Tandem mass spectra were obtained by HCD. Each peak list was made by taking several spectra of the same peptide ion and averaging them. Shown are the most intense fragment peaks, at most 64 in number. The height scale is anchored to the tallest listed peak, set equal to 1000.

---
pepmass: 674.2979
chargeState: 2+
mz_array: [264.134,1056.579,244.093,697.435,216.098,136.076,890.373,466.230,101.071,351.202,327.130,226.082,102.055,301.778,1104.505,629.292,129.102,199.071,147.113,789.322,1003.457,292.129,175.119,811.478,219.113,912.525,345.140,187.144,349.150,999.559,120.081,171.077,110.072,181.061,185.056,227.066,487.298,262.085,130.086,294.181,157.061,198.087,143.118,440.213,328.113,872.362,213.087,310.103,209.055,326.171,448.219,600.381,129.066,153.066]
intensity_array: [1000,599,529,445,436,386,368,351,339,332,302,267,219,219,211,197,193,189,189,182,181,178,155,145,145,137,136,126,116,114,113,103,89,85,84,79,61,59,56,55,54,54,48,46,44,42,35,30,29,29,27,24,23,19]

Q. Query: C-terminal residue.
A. Lysine, symbol K.

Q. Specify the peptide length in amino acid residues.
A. It contains 11 residues.

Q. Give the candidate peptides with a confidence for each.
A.
- NETLTC[+57.0215]YN[+0.9840]GFK, firm

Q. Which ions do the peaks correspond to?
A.
imm. E 102.055
imm. F 120.081
y1-H2O 129.102
y1-NH3 130.086
imm. Y 136.076
y1 147.113
a2 216.098
b2-H2O 226.082
b2-NH3 227.066
b2 244.093
int TC[+57.0215] 262.085
y2 294.181
b3-H2O 327.130
b3-NH3 328.113
b3 345.140
y3 351.202
b4-H2O 440.213
y4-H2O 448.219
y4 466.230
y5 629.292
y6 789.322
y7-H2O 872.362
y7 890.373
y8 1003.457
y9 1104.505